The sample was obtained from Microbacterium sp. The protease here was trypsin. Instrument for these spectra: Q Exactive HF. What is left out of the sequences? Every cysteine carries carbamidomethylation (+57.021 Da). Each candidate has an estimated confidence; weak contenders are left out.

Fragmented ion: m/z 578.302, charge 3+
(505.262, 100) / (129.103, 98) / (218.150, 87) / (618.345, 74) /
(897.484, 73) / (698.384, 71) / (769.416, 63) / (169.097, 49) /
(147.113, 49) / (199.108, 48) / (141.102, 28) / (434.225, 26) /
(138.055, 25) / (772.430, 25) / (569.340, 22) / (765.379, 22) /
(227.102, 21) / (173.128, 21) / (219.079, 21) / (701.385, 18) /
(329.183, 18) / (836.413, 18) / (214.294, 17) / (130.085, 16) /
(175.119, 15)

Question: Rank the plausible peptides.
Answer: VLRAEEAQAM(ox)IASEAK
Match probability: 0.99

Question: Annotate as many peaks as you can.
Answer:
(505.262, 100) [y5] / (129.103, 98) [y1-H2O] / (218.150, 87) [y2] / (618.345, 74) [y6] /
(897.484, 73) [b8] / (698.384, 71) [b6] / (769.416, 63) [b7] / (169.097, 49) [?] /
(147.113, 49) [y1] / (199.108, 48) [?] / (141.102, 28) [?] / (434.225, 26) [y4] /
(138.055, 25) [?] / (772.430, 25) [?] / (569.340, 22) [b5] / (765.379, 22) [y7] /
(227.102, 21) [?] / (173.128, 21) [?] / (219.079, 21) [int AM(ox)] / (701.385, 18) [y7-CH4SO] /
(329.183, 18) [y3-H2O] / (836.413, 18) [y8] / (214.294, 17) [?] / (130.085, 16) [y1-NH3] /
(175.119, 15) [?]

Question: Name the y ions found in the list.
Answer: y1, y2, y4, y5, y6, y7 and y8.

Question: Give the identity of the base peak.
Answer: m/z 505.262 corresponds to y5, i.e. the last 5 residues (ASEAK), charge 1+.

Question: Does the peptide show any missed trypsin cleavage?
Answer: Yes: after R3 (1 in all).

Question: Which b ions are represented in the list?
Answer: b5, b6, b7 and b8.